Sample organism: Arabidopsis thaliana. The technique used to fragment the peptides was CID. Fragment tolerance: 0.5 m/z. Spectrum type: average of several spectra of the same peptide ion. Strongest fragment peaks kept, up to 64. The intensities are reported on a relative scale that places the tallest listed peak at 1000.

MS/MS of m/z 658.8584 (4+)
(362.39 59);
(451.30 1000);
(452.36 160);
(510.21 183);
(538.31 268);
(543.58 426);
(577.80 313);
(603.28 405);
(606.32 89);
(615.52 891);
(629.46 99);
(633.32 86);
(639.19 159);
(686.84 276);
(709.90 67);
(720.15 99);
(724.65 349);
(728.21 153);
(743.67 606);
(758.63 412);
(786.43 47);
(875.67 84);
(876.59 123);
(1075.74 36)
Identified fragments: {"y1": 451.30, "y10++": 743.67, "b12-H2O++": 758.63, "y9++": 686.84, "y2": 538.31, "y1 iso1": 452.36, "b3": 606.32, "b1": 362.39}
Candidates:
1) [+304.2054]-GFPPIDSEITTAWDIFSK[+304.2054] (fairly confident)
Modified residues: an iTRAQ 8-plex tag on the N-terminus and an iTRAQ 8-plex tag on K18; Monoisotopic mass: 2631.4046 Da; Explained intensity: 45%; Backbone bonds with an ion: 6 of 17; Source protein: Long chain acyl-CoA synthetase 1 (LACS1, O22898); Position in protein: 33-50